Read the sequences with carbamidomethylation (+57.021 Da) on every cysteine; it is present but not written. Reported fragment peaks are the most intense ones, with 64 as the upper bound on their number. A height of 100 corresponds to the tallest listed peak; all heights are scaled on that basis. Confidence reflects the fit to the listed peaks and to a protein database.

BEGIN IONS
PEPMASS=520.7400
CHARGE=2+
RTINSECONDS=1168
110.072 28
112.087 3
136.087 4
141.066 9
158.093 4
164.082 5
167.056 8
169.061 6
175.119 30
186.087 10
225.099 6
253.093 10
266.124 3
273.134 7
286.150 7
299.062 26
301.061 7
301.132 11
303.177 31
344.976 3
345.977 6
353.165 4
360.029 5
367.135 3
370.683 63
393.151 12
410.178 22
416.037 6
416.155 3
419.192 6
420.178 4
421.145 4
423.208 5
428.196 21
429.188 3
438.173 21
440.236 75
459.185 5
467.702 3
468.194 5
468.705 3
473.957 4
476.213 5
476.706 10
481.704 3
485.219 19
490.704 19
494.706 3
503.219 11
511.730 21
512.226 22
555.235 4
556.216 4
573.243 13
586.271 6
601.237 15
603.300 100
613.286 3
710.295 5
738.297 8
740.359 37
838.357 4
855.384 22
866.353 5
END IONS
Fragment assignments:
175.119: y1
303.177: y2
440.236: y3
603.300: y4
740.359: y5
370.683: y5^2+
855.384: y6
428.196: y6^2+
485.219: y7^2+
186.087: b2
438.173: b4
601.237: b5
738.297: b6
866.353: b7
286.150: y2-NH3
423.208: y3-NH3
586.271: y4-NH3
838.357: y6-NH3
419.192: y6-H2O^2+
476.213: y7-H2O^2+
476.706: y7-NH3^2+
169.061: b2-NH3
421.145: b4-NH3
158.093: a2
410.178: a4
573.243: a5
511.730: precursor-H2O^2+
512.226: precursor-NH3^2+
225.099: int(DH-CO)
253.093: int(DH)
266.124: int(HQ)
273.134: int(HY-CO)
301.132: int(HY)
367.135: int(NDH)
416.155: int(DHY)
429.188: int(YHQ)
110.072: imm. H
112.087: imm. R-NH3
Top hit: ANDHYHQR
How sure: 0.90
Modified residues: none; Calculated monoisotopic mass: 1039.4584 Da; Precursor error: +6.8 ppm; Protein's organism: Homo sapiens; Neutral mass: 1039.465 Da

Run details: Taxonomy: Homo sapiens. Tandem mass spectra were obtained by HCD.